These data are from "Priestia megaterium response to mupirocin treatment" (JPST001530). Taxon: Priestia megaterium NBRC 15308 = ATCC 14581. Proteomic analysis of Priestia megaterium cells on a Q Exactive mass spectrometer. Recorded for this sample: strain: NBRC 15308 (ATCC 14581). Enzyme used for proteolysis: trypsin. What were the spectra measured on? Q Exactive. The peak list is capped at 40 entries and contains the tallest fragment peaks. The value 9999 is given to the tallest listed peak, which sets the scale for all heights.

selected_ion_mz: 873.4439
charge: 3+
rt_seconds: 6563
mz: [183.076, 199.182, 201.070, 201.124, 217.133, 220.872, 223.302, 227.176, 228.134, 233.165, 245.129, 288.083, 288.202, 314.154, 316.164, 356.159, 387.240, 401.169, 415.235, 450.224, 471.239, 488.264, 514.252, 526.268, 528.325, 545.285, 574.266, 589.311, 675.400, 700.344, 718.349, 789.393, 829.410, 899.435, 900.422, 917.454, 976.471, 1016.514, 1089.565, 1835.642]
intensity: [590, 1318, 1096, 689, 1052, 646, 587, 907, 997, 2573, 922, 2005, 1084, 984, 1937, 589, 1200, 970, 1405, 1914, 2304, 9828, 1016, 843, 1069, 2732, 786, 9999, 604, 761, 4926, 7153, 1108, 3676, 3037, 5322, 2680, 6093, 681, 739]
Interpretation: FIGDEPFAVLLGDDIVQAETPCLR [0.90]
Modifications: none | Precursor mass error: +0.0 ppm | Share of listed intensity explained: 85% | Neutral mass: 2617.310 Da
Annotation: [(199.18, "int LL-CO"), (201.07, "int PC"), (217.13, "int PF-CO"), (227.18, "int LL"), (228.13, "int VQ"), (233.17, "a2+"), (245.13, "int PF"), (288.08, "int GDD"), (288.20, "y2+"), (314.15, "int PCL"), (316.16, "int PFA"), (401.17, "int LGDD"), (415.24, "int PFAV"), (450.22, "y8-H2O++"), (471.24, "y4-NH3+"), (488.26, "y4+"), (589.31, "y5+"), (700.34, "y6-H2O+"), (718.35, "y6+"), (789.39, "y7+"), (899.44, "y8-H2O+"), (900.42, "y8-NH3+"), (917.45, "y8+"), (976.47, "b9+"), (1016.51, "y9+"), (1089.57, "b10+")]